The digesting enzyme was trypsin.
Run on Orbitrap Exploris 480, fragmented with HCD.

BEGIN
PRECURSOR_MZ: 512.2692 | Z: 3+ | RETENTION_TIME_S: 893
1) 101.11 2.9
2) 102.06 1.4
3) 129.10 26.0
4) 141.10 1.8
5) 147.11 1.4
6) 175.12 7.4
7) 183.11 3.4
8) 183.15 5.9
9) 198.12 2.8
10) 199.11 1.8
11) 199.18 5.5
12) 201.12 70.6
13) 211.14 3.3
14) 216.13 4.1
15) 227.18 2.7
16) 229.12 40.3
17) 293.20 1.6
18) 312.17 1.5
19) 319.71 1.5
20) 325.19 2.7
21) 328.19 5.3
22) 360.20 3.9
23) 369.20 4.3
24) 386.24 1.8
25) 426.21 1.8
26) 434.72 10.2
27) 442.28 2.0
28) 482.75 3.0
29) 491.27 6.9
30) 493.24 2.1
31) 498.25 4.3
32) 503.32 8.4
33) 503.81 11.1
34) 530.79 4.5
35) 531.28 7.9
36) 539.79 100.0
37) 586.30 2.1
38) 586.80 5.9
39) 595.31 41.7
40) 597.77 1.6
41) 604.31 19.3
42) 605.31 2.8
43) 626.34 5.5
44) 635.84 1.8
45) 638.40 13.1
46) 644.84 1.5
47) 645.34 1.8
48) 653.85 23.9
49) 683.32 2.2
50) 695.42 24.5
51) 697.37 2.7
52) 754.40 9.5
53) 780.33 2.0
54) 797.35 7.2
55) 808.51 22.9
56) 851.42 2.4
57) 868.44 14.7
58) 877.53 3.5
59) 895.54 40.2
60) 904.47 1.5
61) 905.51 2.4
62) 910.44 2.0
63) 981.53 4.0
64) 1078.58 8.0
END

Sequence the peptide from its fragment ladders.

In neutral form, the 3+ precursor at m/z 512.2692 has a mass of 1533.786 Da.

For the y series, read from the C-terminus and start from water plus a proton (19.018):
y1 175.12: +156.10 = R
y3 369.20: +194.08 = a mass that would fit G + H
y4 498.25: +129.05 = E
y5 626.34: +128.09 = K
y6 697.37: +71.03 = A
y7 754.40: +57.03 = G
y8 868.44: +114.04 = N
y9 981.53: +113.09 = L/I
y10 1078.58: +97.05 = P
Difference between MH+ and the last y ion: 456.21 = a stretch of undetermined residues

Reading from the N-terminal end, the b series starts at a proton (1.007):
b2 229.12: +228.11 = a mass that would fit D + L/I, or E + V, or M + P
b3 328.19: +99.07 = V

Joining the ladders at b 328.19 and y 1078.58: 129.03 = E

Together the steps give <gap 228.11>VEPLNGAKE<gap 194.08>R, with each open stretch written as its mass. Mass does not tell L from I, so L stands for either.

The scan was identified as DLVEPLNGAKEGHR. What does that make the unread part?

228.11 Da is DL, whose residues add up to 228.111.
194.08 Da is GH, whose residues add up to 194.080.
Its calculated mass is 1533.790 Da, and the precursor gives 1533.786.

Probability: 90%
Peak assignments:
| m/z | ion |
|---|---|
| 175.12 | y1+ |
| 369.20 | y3+ |
| 498.25 | y4+ |
| 626.34 | y5+ |
| 697.37 | y6+ |
| 754.40 | y7+ |
| 868.44 | y8+ |
| 434.72 | y8++ |
| 981.53 | y9+ |
| 491.27 | y9++ |
| 1078.58 | y10+ |
| 539.79 | y10++ |
| 604.31 | y11++ |
| 653.85 | y12++ |
| 229.12 | b2+ |
| 328.19 | b3+ |
| 851.42 | y8-NH3+ |
| 426.21 | y8-NH3++ |
| 482.75 | y9-NH3++ |
| 530.79 | y10-H2O++ |
| 531.28 | y10-NH3++ |
| 595.31 | y11-H2O++ |
| 644.84 | y12-H2O++ |
| 645.34 | y12-NH3++ |
| 201.12 | a2+ |
| 183.15 | int. PL-CO |
| 211.14 | int. PL |
| 325.19 | int. PLN |
| 101.11 | imm K |
| 102.06 | imm E |